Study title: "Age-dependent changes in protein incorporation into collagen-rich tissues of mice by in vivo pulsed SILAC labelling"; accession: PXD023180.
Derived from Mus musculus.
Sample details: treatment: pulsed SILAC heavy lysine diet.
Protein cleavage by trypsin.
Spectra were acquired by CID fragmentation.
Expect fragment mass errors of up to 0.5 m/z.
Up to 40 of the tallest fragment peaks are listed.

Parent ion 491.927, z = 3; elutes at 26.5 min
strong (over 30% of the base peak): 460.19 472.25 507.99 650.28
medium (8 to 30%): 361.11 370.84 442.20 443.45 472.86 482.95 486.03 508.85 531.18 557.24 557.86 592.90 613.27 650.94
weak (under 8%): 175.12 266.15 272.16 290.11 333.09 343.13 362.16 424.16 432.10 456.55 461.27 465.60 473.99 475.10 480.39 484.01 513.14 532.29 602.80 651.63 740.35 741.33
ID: SSDAVAGPASSLKQR
Probability: 0.99
Molecular formula: C60H104N20O23; Calculated monoisotopic mass: 1472.7583 Da; Matched intensity: 62%; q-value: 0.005; Residues whose order the peaks leave open: S1-D3, G7-R15
Annotated peaks: {"b3-H2O+": 272.16, "b3+": 290.11, "b4+": 361.11, "b4+ iso1": 362.16, "b5-H2O+": 442.20, "b5+": 460.19, "b5+ iso1": 461.27, "y9++": 472.25, "p-H2O+++": 486.03, "y10++": 507.99, "b6+": 531.18, "b6+ iso1": 532.29, "y11++": 557.24, "y12++": 592.90, "y5-H2O+": 613.27, "b14++ or y13++": 650.28}